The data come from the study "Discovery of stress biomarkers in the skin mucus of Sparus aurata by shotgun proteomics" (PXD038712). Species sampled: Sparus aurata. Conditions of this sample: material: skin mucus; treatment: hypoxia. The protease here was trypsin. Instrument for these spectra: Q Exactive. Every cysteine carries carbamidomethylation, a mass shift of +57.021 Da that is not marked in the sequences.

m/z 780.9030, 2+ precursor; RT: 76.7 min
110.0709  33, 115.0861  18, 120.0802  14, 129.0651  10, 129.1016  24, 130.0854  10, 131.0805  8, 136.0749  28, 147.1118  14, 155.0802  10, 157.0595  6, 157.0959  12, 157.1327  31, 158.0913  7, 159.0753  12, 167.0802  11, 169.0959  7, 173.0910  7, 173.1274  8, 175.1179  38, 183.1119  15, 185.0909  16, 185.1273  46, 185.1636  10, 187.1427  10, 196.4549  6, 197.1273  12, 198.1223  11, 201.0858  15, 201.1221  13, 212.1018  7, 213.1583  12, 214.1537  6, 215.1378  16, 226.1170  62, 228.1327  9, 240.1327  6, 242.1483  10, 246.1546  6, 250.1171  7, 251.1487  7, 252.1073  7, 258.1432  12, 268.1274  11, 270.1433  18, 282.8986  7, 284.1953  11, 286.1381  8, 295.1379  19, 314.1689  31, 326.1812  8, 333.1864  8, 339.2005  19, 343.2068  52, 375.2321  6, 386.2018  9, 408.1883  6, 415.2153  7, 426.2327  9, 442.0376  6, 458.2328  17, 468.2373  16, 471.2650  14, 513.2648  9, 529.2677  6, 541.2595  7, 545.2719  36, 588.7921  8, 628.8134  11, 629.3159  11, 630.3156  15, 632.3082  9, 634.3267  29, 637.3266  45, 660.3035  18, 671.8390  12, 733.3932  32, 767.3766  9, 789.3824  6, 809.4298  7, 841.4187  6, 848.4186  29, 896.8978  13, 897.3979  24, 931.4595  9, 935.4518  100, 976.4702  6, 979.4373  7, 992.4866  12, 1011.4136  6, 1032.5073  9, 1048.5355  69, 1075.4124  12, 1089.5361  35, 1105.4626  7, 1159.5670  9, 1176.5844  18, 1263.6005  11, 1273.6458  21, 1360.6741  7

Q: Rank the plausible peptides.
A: LSSPQLSDVYQPAR 99%

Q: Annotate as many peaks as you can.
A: 935.4518 [y(8)]; 1048.5355 [y(9)]; 343.2068 [y(3)]; 637.3266 [y(11)++]; 175.1179 [y(1)]; 733.3932 [y(6)]; 848.4186 [y(7)]; 634.3267 [y(5)]; 136.0749 [Y immonium]; 1273.6458 [y(11)]; 339.2005 [internal PQL]; 270.1433 [b(3)-H2O]; 1176.5844 [y(10)]; 183.1119 [b(2)-H2O]; 471.2650 [y(4)]; 201.1221 [b(2)]; 671.8390 [y(12)-H2O++]; 629.3159 [y(11)-NH3++ M+1]; 628.8134 [y(11)-NH3++]; 513.2648 [b(5)]; 1159.5670 [y(10)-NH3]; 426.2327 [internal SPQL]; 326.1812 [y(3)-NH3]; 173.1274 [a(2)]; 1360.6741 [y(12)]; 541.2595 [internal PQLSD]; 415.2153 [internal LSDV]; 158.0913 [y(1)-NH3]; 246.1546 [y(2)]

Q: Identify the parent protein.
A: ADP-ribosylhydrolase ARH3 (ADPRS, A0A671XLQ6), residues 119 to 132.